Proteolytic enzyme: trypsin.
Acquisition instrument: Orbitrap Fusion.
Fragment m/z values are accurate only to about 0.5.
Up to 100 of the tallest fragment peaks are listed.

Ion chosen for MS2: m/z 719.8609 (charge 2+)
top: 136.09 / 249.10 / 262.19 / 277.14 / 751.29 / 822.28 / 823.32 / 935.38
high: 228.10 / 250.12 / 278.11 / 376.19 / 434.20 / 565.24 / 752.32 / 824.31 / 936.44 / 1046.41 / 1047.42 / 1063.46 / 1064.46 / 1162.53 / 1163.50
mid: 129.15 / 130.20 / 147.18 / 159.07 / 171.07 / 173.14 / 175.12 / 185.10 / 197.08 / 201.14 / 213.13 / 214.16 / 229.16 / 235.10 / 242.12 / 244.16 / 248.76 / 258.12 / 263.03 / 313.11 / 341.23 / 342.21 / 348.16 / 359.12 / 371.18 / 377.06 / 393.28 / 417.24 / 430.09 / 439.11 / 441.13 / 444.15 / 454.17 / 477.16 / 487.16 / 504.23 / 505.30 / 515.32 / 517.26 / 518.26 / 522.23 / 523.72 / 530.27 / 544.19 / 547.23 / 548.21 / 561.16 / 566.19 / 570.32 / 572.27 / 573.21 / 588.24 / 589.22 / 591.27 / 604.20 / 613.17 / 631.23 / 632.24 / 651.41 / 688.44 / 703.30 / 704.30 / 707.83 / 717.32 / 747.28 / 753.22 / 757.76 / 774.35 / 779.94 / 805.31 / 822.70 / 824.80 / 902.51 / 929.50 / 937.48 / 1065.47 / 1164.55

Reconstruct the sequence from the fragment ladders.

From precursor m/z 719.8609 and charge 2+, the neutral mass comes to 1437.707 Da.

y series, read from the C-terminus, beginning at water plus a proton (19.018):
y1 175.12: +156.10 = R
y2 262.19: +87.07 = S
y4 434.20: +172.01 = a gap (could be A + T, or D + G, in either order)
y5 565.24: +131.04 = M
y6 751.29: +186.05 = W
y7 822.28: +70.99 = A
y8 935.38: +113.10 = L/I
y9 1063.46: +128.08 = K/Q
y10 1162.53: +99.07 = V
From the final y ion to the full peptide (MH+): 276.18 = a gap (could be E + F, or E + M(+15.99), or L/I + Y, in either order)

Series: b; read from: N-terminus; start: a proton (1.007):
b2 277.14: +276.13 = a gap (could be E + F, or E + M(+15.99), or L/I + Y, in either order)
b3 376.19: +99.05 = V
b4 504.23: +128.04 = K/Q
b6 688.44: +184.21 = a gap (could be A + L/I, or P + S, in either order)

Reading, N- to C-terminus: {276.13}V(K/Q)LAWM{172.01}SR (unresolved stretches are given as masses). L = Leu or Ile.

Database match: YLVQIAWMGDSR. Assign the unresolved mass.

276.13 = YL (calculated 276.147)
172.01 = GD (calculated 172.048)
Its calculated mass is 1437.707 Da, and the precursor gives 1437.707.

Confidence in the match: near certain
Peak identities:
* 159.07 = immonium W
* 175.12 = y1
* 244.16 = y2-H2O
* 249.10 = a2
* 262.19 = y2
* 277.14 = b2
* 348.16 = a3
* 359.12 = y3-H2O
* 376.19 = b3
* 434.20 = y4
* 487.16 = b4-NH3
* 504.23 = b4
* 547.23 = y5-H2O
* 548.21 = y5-NH3
* 565.24 = y5
* 566.19 = y5 13C
* 688.44 = b6
* 751.29 = y6
* 805.31 = y7-NH3
* 822.28 = y7
* 935.38 = y8
* 1046.41 = y9-NH3
* 1063.46 = y9
* 1162.53 = y10